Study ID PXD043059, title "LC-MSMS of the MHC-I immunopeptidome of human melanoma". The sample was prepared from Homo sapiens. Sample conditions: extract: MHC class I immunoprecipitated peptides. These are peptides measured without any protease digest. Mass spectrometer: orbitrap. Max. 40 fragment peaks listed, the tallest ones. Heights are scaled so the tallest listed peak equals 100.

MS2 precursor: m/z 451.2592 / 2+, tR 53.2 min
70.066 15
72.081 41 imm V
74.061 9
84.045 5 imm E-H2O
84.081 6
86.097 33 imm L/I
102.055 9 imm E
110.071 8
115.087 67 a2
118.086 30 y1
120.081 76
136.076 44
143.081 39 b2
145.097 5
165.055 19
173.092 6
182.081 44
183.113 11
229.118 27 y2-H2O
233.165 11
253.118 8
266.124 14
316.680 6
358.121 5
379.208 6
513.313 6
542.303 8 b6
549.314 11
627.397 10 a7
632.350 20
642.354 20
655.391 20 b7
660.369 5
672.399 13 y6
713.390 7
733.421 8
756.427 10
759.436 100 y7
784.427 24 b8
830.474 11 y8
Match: AASGRVLEV (prob. 99%)
Chemical formula: C38H68N12O13; Error: +1.1 ppm; Explained intensity: 53%; Backbone bonds with an ion: 6 of 8; From protein: Galactose mutarotase (GALM, Q96C23); Species: Homo sapiens; Neutral mass: 900.504 Da